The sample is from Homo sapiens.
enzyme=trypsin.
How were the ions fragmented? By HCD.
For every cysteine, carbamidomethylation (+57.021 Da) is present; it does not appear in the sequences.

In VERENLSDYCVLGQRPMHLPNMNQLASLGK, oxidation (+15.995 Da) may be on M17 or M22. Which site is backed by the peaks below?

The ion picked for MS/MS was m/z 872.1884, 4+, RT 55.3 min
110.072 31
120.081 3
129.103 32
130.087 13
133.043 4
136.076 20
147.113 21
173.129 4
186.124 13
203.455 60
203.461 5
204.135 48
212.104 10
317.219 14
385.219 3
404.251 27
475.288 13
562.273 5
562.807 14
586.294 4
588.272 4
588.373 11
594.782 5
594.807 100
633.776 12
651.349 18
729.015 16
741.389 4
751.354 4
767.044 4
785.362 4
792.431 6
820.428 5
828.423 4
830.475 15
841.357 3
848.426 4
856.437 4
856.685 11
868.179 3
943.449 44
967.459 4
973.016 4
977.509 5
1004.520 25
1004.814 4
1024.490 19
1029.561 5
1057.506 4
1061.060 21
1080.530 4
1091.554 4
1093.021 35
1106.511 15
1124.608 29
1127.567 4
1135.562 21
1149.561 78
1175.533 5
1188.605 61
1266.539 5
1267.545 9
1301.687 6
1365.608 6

The answer is M22, corresponding to VERENLSDYCVLGQRPMHLPNM[Oxidation]NQLASLGK. M22, not M17, is consistent with y11++ at 594.807, b19++ at 1149.561 and y11 at 1188.605.

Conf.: 0.99
Explained peaks:
147.11	y1
204.14	y2
317.22	y3
404.25	y4
475.29	y5
588.37	y6
830.48	y8
977.51	y9
1091.55	y10
1188.61	y11
594.81	y11++
1301.69	y12
651.35	y12++
1004.52	y18++
1061.06	y19++
848.43	y22+++
385.22	b3
741.39	b6
828.42	b7
943.45	b8
1106.51	b9
1266.54	b10
633.78	b10++
1365.61	b11
1024.49	b17++
1093.02	b18++
729.02	b18+++
1149.56	b19++
129.10	y1-H2O
130.09	y1-NH3
186.12	y2-H2O
1124.61	y11-CH4SO
562.81	y11-CH4SO++
586.29	y11-NH3++
212.10	internal PN
110.07	immonium H
133.04	immonium C(cam)
136.08	immonium Y